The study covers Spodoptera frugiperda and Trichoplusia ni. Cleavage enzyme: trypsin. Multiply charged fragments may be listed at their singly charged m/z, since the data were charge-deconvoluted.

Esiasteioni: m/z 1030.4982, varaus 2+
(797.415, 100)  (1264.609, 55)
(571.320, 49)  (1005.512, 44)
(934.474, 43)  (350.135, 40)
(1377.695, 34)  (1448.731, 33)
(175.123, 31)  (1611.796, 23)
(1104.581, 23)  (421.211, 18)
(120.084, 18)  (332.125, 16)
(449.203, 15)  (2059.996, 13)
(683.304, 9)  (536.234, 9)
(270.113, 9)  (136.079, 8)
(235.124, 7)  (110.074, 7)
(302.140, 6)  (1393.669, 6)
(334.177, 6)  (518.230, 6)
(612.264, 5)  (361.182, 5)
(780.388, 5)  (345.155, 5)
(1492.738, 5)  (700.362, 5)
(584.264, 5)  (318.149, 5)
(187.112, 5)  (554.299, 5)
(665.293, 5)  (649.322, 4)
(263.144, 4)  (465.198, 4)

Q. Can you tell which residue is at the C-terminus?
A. Arginine, i.e. R.

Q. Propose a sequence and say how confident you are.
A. FSDVYALC[Carbamidomethyl]VAHPEPLADR (confidence 99%)

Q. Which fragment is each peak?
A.
332.125,b3-H2O
334.177,internal-VYA
350.135,b3
361.182,y3
421.211,a4
449.203,b4
465.198,internal-SDVY
554.299,y5-NH3
571.320,y5
612.264,b5
665.293,b6-H2O
683.304,b6
700.362,y6
780.388,y7-NH3
797.415,y7
934.474,y8
1005.512,y9
1104.581,y10
1264.609,y11
1377.695,y12
1448.731,y13
1611.796,y14
2059.996,prec

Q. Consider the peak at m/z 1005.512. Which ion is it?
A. The identity of the m/z 1005.512 peak is y9: the last 9 residues (AHPEPLADR), charge 1+.

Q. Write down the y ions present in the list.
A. y3, y5, y6, y7, y8, y9, y10, y11, y12, y13 and y14.

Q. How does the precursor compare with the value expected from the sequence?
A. The computed m/z is 1030.4989; the error is therefore -0.7 ppm.

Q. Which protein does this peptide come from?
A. Cullin-2 (LOC118280437, A0A9R0DJH9, Spodoptera frugiperda), residues 40 to 57 (other genes whose proteins hold it: 2).